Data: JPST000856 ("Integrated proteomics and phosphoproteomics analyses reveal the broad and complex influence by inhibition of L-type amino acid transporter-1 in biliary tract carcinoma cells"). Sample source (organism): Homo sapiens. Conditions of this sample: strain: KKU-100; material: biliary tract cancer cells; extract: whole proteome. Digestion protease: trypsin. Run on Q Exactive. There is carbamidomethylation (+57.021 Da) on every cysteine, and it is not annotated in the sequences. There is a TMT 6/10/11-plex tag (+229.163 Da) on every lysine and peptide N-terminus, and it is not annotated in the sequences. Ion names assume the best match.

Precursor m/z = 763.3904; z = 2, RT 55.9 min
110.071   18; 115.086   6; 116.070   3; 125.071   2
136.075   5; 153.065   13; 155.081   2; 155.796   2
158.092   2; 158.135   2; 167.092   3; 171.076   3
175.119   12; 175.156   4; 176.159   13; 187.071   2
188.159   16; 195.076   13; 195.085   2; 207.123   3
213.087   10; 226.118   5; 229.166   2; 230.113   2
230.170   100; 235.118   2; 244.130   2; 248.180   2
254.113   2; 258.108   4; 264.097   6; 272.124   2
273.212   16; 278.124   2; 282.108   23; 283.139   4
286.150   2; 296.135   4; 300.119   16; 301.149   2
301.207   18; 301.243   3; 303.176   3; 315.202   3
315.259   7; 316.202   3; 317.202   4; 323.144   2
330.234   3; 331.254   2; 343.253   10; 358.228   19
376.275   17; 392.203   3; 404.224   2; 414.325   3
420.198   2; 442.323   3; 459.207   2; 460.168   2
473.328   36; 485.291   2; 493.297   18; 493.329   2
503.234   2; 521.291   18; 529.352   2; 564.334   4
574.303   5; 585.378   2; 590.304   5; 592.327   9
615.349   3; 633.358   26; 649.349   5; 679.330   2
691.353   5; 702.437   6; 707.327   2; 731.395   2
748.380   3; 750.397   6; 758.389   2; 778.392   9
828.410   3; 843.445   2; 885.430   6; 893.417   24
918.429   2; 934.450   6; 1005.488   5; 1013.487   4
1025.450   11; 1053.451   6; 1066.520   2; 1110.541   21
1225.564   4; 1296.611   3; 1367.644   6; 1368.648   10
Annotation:
y1+: 376.275
y2+: 473.328
y3+: 633.358
y4+: 748.380
y6+: 934.450
y7+: 1005.488
y9+: 1225.564
b1+: 301.207
b2+: 358.228
b3+: 521.291
b4+: 592.327
b5+: 649.349
b6+: 778.392
b7+: 893.417
b8+: 1053.451
y3-H2O+: 615.349
a1+: 273.212
a2+: 330.234
a3+: 493.297
a4+: 564.334
a6+: 750.397
a8+: 1025.450
internal AGE: 258.108
imm(Y): 136.075
tag ion: 230.170
Hits:
1) AGYAGEDCPK: 0.99
PTMs: only the fixed ones | Calculated monoisotopic mass: 1524.7648 Da | Bonds covered: 9 of 9 | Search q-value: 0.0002 | Residues whose order the peaks leave open: none